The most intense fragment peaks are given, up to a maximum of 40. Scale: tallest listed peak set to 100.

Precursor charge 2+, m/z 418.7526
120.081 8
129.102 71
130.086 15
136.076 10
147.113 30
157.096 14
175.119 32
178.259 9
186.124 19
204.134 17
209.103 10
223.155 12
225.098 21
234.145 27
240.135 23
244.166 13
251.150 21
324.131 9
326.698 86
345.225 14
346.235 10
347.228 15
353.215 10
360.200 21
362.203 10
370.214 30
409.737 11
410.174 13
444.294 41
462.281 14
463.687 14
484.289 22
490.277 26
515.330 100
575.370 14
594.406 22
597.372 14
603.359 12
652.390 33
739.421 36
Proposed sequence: (-17.03)-QKIHISK [confident]
Elemental formula: C38H65N11O10; Monoisotopic mass: 835.4916 Da; Share of listed intensity explained: 31%; Cleavages seen: 5 of 6; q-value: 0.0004; Order taken from the database: Q1-K2
Peak labels: 147.113 y1; 234.145 y2; 347.228 y3; 484.289 y4; 597.372 y5; 240.135 b2; 353.215 b3; 490.277 b4; 603.359 b5; 129.102 y1-H2O; 130.086 y1-NH3; 462.281 a4; 575.370 a5

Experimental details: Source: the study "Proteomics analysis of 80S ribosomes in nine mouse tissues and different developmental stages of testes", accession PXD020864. This one is from Mus musculus. The study profiles the protein composition of 80S monosomes purified from nine adult mouse tissues to look for tissue-specific ribosome heterogeneity. It also profiles testes at 1, 2, 3 and 4 weeks after birth to follow ribosome composition during testis development. Conditions of this sample: material: liver; time: adult; extract: 80S ribosome (monosome) proteins. Protein digestion was performed with trypsin. Data were collected with HCD fragmentation on Orbitrap Fusion Lumos.